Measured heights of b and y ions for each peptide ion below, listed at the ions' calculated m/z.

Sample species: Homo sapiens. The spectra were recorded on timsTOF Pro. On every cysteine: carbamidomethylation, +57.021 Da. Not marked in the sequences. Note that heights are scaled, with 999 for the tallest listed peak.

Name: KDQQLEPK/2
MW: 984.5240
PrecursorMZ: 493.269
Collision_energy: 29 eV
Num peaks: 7
244.129 847 b2
373.208 956 y3
613.330 999 b5
614.351 348 y5
742.373 680 b6
742.409 956 y6
857.436 854 y7

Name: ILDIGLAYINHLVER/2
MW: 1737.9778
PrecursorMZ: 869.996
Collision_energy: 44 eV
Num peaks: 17
342.202 649 b3
403.230 626 y3
455.286 895 b4
512.308 850 b5
516.314 328 y4
625.392 171 b6
653.373 470 y5
696.429 67 b7
767.416 626 y6
859.492 589 b8
880.500 567 y7
1043.563 999 y8
1114.600 201 y9
1227.684 320 y10
1284.706 89 y11
1397.790 641 y12
1435.831 425 b13

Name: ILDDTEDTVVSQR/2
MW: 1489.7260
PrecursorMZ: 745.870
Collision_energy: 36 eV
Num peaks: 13
390.210 626 y3
489.278 693 y4
588.346 358 y5
687.320 872 b6
689.394 999 y6
802.346 559 b7
804.421 470 y7
933.464 336 y8
1034.511 425 y9
1149.538 365 y10
1264.565 477 y11
1316.622 149 b12
1377.649 693 y12

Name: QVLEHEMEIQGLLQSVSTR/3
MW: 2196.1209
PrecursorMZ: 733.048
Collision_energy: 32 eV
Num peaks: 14
462.267 500 y4
549.299 658 y5
555.268 858 b9(2+)
619.298 999 b10(2+)
677.358 616 y6
704.350 483 b12(2+)
790.442 691 y7
867.403 799 b7
903.526 616 y8
960.547 616 y9
996.445 658 b8
1088.606 433 y10
1109.530 491 b9
1294.610 350 b11

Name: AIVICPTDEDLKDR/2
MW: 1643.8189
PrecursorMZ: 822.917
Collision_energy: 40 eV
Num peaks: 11
284.197 999 b3
397.281 395 b4
531.325 537 y4
557.312 626 b5
775.394 440 y6
890.421 574 y7
991.469 515 y8
1088.522 626 y9
1114.509 522 b10
1248.552 507 y10
1361.637 194 y11

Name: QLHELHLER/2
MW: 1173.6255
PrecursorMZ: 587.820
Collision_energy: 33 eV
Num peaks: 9
417.246 807 y3
508.251 815 b4
554.305 655 y4
621.336 679 b5
667.389 759 y5
796.431 631 y6
933.490 408 y7
1000.521 999 b8
1046.574 519 y8

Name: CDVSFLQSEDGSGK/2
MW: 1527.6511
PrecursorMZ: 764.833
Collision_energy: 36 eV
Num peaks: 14
276.065 808 b2
375.133 999 b3
462.165 512 b4
463.215 592 y5
592.257 259 y6
609.234 684 b5
679.289 999 y7
722.318 789 b6
807.348 592 y8
920.432 567 y9
1066.451 647 b9
1067.500 413 y10
1154.532 382 y11
1253.601 345 y12

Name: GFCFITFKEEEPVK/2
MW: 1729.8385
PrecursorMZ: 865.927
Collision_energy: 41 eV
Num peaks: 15
343.234 999 y3
365.128 733 b3
472.277 674 y4
512.196 816 b4
601.319 524 y5
726.328 350 b6
858.457 75 y7
873.396 608 b7
1001.491 358 b8
1106.573 83 y9
1219.657 541 y10
1259.577 782 b10
1366.725 549 y11
1388.619 441 b11
1526.756 441 y12

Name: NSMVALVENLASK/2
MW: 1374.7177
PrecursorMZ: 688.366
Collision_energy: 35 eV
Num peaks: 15
333.123 355 b3
418.266 397 y4
432.191 406 b4
503.228 117 b5
532.309 257 y5
616.312 434 b6
661.352 999 y6
715.381 322 b7
760.420 817 y7
844.423 215 b8
873.504 733 y8
944.541 210 y9
1043.609 509 y10
1071.550 322 b10
1174.650 476 y11

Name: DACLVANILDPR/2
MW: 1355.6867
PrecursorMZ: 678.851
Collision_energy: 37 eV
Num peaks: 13
272.172 688 y2
347.102 590 b3
387.199 700 y3
460.186 999 b4
500.283 564 y4
559.254 597 b5
630.292 700 b6
727.410 389 y6
744.334 428 b7
798.447 843 y7
857.419 318 b8
897.515 558 y8
1010.599 279 y9

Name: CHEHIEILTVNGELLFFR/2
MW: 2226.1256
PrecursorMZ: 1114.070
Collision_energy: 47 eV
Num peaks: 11
298.097 553 b2
427.139 231 b3
564.198 999 b4
677.282 495 b5
806.325 454 b6
919.409 702 b7
995.531 958 y8
1094.599 165 y9
1195.647 627 y10
1421.815 330 y12
1550.858 380 y13